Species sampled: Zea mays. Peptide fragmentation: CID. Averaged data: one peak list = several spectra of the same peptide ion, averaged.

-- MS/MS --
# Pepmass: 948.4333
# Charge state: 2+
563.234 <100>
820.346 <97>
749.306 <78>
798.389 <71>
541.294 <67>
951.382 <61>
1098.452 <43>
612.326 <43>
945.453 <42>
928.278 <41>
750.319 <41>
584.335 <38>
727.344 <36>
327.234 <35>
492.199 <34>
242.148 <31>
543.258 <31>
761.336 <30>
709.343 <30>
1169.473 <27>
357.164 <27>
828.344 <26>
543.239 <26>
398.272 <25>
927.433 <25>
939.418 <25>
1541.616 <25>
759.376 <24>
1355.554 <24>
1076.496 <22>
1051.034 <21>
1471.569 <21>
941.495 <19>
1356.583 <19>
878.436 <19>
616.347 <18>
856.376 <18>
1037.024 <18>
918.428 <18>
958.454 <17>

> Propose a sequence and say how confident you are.
ALGLADADAFMAWASDDR, confident

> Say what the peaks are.
492.20 -> y4 | 563.23 -> y5 | 749.31 -> y6 | 820.35 -> y7 | 951.38 -> y8 | 1098.45 -> y9 | 1169.47 -> y10 | 1355.55 -> y12 | 1541.62 -> y14 | 856.38 -> y16(2+) | 242.15 -> b3 | 541.29 -> b6 | 612.33 -> b7 | 727.34 -> b8 | 798.39 -> b9 | 945.45 -> b10 | 1076.50 -> b11 | 709.34 -> b8-H2O | 927.43 -> b10-H2O | 584.34 -> a7 | 939.42 -> p-H2O(2+) | 750.32 -> y6 isotope

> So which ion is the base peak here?
m/z 563.234 represents y5, namely the last 5 residues (ASDDR), charge 1+.